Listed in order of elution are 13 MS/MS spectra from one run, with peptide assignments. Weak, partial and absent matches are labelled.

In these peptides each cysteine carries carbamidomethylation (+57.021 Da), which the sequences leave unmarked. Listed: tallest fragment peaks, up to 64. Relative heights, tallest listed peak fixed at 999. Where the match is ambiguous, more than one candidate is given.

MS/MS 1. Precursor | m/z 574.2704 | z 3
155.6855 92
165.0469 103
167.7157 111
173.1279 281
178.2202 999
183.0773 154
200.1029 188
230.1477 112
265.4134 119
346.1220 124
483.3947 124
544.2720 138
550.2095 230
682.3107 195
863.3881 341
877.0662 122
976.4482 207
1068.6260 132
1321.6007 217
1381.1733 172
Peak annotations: {"550.2095": "y4+", "863.3881": "y6+ +AK(+114.04)", "1321.6007": "y10+", "200.1029": "b2+ +AQ", "183.0773": "b2-NH3+"}
Likeliest peptide: AQTVDTEIAK(+114.04)HCAY, probability 0.90

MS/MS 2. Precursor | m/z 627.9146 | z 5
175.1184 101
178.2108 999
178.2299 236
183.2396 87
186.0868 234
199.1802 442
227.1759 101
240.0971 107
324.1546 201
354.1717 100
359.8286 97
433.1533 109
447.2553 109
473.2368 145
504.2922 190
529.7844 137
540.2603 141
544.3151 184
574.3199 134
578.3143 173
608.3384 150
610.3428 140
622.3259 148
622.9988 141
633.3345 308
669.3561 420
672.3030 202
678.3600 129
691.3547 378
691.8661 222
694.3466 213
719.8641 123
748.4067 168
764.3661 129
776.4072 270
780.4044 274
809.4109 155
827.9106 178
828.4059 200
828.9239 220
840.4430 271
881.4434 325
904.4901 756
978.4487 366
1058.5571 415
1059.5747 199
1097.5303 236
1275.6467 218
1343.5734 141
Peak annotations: {"175.1184": "y1+ +R", "504.2922": "y3+ +K(+114.04)S", "633.3345": "y4+ +E", "780.4044": "y5+ +F", "881.4434": "y6+ +T", "1097.5303": "y8+ +SE", "1343.5734": "y10+ +MD", "672.3030": "y10++", "1058.5571": "b8+", "529.7844": "b8++", "578.3143": "b9++ +P", "691.3547": "b11++ +PE", "776.4072": "b13++ +LG", "840.4430": "b14++ +Q", "540.2603": "y8-H2O++", "324.1546": "PPE internal", "433.1533": "DSET internal"}
Likeliest peptide: IYK(+114.04)TTTHVPPELGQIMDSETFEK(+114.04)SR, probability 0.30

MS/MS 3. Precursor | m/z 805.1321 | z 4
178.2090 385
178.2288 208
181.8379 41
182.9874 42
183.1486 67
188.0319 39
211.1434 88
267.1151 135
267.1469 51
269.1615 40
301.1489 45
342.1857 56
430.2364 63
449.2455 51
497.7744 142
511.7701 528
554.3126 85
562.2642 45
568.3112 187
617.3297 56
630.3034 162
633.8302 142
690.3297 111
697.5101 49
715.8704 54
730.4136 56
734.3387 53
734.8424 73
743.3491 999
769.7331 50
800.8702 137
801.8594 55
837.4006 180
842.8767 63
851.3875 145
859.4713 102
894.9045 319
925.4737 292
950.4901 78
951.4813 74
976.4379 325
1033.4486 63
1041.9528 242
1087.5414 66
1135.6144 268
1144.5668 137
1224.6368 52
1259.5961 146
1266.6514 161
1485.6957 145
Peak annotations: {"690.3297": "y5+", "837.4006": "y6+ +F", "950.4901": "y7+ +I", "1087.5414": "y8+ +H", "1144.5668": "y9+ +G", "1259.5961": "y10+ +N(+0.98)", "630.3034": "y10++", "1485.6957": "y12+ +PE", "743.3491": "y12++", "800.8702": "y13++ +D", "851.3875": "y14++ +T", "894.9045": "y15++ +S", "976.4379": "y16++ +Y", "1041.9528": "y17++ +M", "925.4737": "b6+", "511.7701": "b7++ +P", "1135.6144": "b8+ +I", "568.3112": "b8++", "1266.6514": "b9+ +M", "633.8302": "b9++", "734.3387": "y12-H2O++", "734.8424": "y12-NH3++", "842.8767": "y14-NH3++", "1033.4486": "y17-NH3++", "183.1486": "PI-CO internal", "211.1434": "PI internal", "342.1857": "PIM internal"}
Likeliest peptide: K(+114.04)YKVEYPIMYSTDPEN(+0.98)GHIFNCIQR, probability 0.90

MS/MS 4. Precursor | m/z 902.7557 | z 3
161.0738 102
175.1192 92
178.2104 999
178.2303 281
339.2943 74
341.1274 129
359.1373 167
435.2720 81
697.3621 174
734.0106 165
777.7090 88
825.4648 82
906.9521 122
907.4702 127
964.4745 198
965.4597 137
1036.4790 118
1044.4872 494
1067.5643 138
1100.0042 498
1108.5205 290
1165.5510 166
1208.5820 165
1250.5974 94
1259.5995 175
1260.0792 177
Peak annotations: {"175.1192": "y1+ +R", "435.2720": "y3+ +FL", "697.3621": "y5+ +FD", "825.4648": "y6+ +K", "1067.5643": "y8+ +QN", "906.9521": "y13++", "964.4745": "y14++ +D", "1044.4872": "y15++ +C", "1108.5205": "y16++ +Q", "1208.5820": "y18++ +SL", "1100.0042": "y16-NH3++", "1250.5974": "y19-NH3++", "359.1373": "b4-H2O+", "161.0738": "a2+"}
Likeliest peptide: GMTSLQCDCTEK(+114.04)LQNKFDFLR selected as M+1, probability 0.99

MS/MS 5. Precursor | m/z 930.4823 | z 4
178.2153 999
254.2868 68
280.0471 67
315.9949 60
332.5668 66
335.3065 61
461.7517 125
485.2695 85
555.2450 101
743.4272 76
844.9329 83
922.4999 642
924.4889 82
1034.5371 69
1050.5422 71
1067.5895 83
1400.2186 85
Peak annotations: {"485.2695": "y5+", "922.4999": "y10+", "461.7517": "y10++", "1050.5422": "y11+ +Q", "1067.5895": "b10+"}
Likeliest peptide: ESAIVSRPLNPFTAK(+114.04)ALSGTSPDDVQPGPSVGPPSK selected as M+1, probability 0.60

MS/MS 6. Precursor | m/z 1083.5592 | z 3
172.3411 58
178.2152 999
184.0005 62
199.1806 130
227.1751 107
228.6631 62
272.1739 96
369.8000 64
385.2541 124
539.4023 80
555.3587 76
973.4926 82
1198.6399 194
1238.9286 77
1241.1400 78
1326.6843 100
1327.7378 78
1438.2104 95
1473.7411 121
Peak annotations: {"272.1739": "y2+ +PR", "385.2541": "y3+ +L", "555.3587": "y5+ +GI", "1198.6399": "y11+", "1326.6843": "y12+ +Q", "1473.7411": "y13+ +F", "227.1751": "b2+ +LI", "199.1806": "a2+"}
Likeliest peptide: LIFTYGLTNSGK(+114.04)TYTFQGTEENIGILPR selected as M+1, probability 0.90

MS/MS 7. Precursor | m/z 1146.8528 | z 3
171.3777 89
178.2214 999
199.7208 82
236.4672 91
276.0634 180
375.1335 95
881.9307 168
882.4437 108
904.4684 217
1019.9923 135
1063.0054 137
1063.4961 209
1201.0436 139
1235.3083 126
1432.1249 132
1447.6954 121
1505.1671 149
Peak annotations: {"904.4684": "y6+", "1063.0054": "y17++", "1505.1671": "y23++"}
Likeliest peptide: ISEVFDCWFESGSMPYAQVHYPFENK(+114.04)R selected as M+1, probability 0.60

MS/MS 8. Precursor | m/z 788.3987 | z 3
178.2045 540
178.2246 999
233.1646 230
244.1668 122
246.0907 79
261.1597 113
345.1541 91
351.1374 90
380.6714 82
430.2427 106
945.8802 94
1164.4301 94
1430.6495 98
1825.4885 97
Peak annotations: {"244.1668": "y2+ +PK", "430.2427": "y3+ +W", "1430.6495": "y10+", "261.1597": "b2+ +FL", "233.1646": "a2+"}
Likeliest peptide: FLMNVITIEDYK(+114.04)STYWPK selected as M+1, probability 0.60

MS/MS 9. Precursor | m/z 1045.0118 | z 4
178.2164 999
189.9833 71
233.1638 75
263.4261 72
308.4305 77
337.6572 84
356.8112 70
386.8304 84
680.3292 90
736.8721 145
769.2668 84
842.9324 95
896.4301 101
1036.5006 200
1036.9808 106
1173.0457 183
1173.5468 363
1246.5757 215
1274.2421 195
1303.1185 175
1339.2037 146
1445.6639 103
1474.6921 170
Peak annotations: {"1474.6921": "y13+", "1036.5006": "y19++", "1173.0457": "y22++ +GTD", "1246.5757": "y23++ +F", "1303.1185": "y24++ +L", "680.3292": "b11++", "736.8721": "b12++ +L", "842.9324": "b14++ +VL", "1173.5468": "y22++ isotope"}
Likeliest peptide: QVFAENK(+114.04)DEIALVLFGTDGTDNPLSGGDQYQNITVHR selected as M+1, probability 0.60

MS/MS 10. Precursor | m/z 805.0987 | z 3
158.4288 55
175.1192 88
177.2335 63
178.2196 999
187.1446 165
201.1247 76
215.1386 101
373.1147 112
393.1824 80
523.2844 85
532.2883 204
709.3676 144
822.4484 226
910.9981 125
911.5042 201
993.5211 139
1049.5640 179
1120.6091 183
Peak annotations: {"175.1192": "y1+ +R", "709.3676": "y4+ +YEK(+114.04)", "822.4484": "y5+ +L", "1049.5640": "y7+ +NL", "1120.6091": "y8+ +A"}
Likeliest peptide: QIKPYTLMSMVANLLYEK(+114.04)R selected as M+1, probability 0.90

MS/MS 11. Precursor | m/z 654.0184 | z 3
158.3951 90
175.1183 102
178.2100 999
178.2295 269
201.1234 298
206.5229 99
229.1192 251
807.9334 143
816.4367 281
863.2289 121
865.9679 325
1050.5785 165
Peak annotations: {"175.1183": "y1+ +R", "1050.5785": "y7+", "816.4367": "y12++", "865.9679": "y13++ +V", "229.1192": "b2+ +DL", "201.1234": "a2+"}
Likeliest peptide: DLVETTHLFLK(+114.04)MLER selected as M+1, probability 0.90

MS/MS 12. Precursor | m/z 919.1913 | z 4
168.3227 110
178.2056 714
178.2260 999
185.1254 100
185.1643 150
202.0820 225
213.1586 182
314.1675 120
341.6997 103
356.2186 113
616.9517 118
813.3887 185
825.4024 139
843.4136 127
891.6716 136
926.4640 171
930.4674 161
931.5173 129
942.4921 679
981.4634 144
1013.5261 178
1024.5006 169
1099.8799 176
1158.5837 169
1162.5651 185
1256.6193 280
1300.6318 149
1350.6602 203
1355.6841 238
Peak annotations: {"813.3887": "y7+", "926.4640": "y8+ +L", "930.4674": "y15++", "1350.6602": "y22++", "1099.8799": "y27+++", "202.0820": "b2+ +SN"}
Likeliest peptide: SNSSPLQQMTFETSFQFLK(+114.04)QATMLGSHDELR selected as M+1, probability 0.60

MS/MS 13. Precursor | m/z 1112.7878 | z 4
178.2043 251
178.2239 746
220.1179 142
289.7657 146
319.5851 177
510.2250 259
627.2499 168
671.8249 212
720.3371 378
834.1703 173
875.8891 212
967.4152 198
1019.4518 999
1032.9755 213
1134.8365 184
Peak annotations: {"1019.4518": "y11+", "510.2250": "y11++", "720.3371": "b6+"}
Likeliest peptide: LGLCEFPDNDQFSNLEALLIQIGPK(+114.04)ECVLPGGETAGDMGK selected as M+1, probability 0.60

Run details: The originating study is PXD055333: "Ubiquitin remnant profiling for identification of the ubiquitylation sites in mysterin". Organism of origin: Homo sapiens. Recorded for this sample: strain: HEK293T; material: cells; genotype: mysterin RING finger mutant (H4014N) overexpression; extract: K-ε-GG ubiquitin remnant peptide enrichment. Proteins were cut into peptides with trypsin. How were the spectra acquired? On Orbitrap Fusion Lumos, using HCD.